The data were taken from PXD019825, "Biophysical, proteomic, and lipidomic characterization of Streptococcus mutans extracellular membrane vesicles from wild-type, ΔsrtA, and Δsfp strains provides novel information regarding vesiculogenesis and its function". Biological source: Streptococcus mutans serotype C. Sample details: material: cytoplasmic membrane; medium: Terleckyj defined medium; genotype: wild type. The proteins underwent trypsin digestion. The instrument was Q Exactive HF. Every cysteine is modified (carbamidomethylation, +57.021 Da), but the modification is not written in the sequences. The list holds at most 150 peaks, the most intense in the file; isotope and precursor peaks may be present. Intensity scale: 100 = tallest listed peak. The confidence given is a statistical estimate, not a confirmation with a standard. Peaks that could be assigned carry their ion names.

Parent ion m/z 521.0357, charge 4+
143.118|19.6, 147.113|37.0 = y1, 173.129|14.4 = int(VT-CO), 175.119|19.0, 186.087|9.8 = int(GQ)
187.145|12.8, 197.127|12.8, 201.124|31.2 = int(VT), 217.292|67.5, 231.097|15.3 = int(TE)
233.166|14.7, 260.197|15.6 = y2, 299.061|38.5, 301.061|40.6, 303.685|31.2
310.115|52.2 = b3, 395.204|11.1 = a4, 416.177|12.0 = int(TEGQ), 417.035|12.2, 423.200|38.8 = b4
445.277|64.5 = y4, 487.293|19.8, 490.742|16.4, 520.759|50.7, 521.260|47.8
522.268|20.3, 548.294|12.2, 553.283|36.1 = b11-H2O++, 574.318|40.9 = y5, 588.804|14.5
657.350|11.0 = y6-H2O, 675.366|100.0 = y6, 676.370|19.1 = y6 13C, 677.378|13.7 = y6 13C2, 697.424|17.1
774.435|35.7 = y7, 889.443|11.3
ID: DGHLVSKDGLTIAVTEGQLK - 90%
Modifications: none; Molecular formula: C90H153N25O31; Measured neutral mass: 2080.114 Da; Order not fixed by the main ion series: D1-H3, V5-A13, G17-Q18